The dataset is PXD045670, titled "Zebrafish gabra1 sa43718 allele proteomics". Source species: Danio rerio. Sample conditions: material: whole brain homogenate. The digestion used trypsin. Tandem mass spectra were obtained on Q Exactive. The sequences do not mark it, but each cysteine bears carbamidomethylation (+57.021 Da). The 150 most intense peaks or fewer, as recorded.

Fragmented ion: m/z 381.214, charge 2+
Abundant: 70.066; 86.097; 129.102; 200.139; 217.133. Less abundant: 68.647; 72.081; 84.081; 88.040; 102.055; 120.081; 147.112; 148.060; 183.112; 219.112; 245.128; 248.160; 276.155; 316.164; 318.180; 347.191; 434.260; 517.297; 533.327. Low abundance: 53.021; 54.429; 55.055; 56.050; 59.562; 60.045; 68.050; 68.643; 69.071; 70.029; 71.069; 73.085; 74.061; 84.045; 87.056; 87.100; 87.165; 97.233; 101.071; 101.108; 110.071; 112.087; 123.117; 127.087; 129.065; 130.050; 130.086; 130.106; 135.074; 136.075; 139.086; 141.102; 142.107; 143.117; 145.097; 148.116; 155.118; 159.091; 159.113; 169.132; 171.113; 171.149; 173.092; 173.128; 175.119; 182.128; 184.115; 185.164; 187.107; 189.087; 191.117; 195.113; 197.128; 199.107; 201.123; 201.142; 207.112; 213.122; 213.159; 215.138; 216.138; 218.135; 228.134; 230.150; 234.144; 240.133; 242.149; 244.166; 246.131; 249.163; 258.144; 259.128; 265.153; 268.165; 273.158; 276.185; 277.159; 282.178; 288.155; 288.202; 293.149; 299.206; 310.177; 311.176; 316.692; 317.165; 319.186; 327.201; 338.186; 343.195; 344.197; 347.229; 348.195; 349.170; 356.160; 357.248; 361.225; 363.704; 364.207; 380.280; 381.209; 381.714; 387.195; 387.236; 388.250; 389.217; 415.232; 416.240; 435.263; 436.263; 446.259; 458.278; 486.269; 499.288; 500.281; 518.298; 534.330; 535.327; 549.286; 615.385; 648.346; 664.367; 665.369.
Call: PFAVAKE
Match confidence: 99%
Intensity explained: 57% | Organism: Danio rerio | Measured neutral mass: 760.413 Da | Residues whose order the peaks leave open: none
Fragment ions:
Imm-P 70.066
int(AK) 200.139
a2 217.133
Imm-V 72.081
y2 276.155
Imm-K-NH3 84.081
b3 316.164
b2 245.128
y1 148.060
y3 347.191
y5 517.297
Imm-F 120.081
int(FA) 219.112
int(FAV) 318.180
Imm-E 102.055
y1-H2O 130.050
Imm-E-H2O 84.045
int(AV) 171.113
Imm-P isotope 71.069
a2 isotope 218.135
prec++ 381.209
b4 415.232
y4 446.259
int(AK) isotope 201.142
a4 387.236
int(AVA) 242.149
y6 664.367
int(AV-CO) 143.117
int(FAVA) 389.217
y2-H2O 258.144
a5 458.278
y2-NH3 259.128
Imm-K 101.108
b2 isotope 246.131
y5 isotope 518.298
y3 isotope 348.195
int(VAK) 299.206
b3 isotope 317.165
y2 isotope 277.159
Imm-V isotope 73.085
b5 486.269
int(FAV) isotope 319.186
int(FA-CO) 191.117
y6 isotope 665.369
y5-H2O 499.288
prec++ isotope 381.714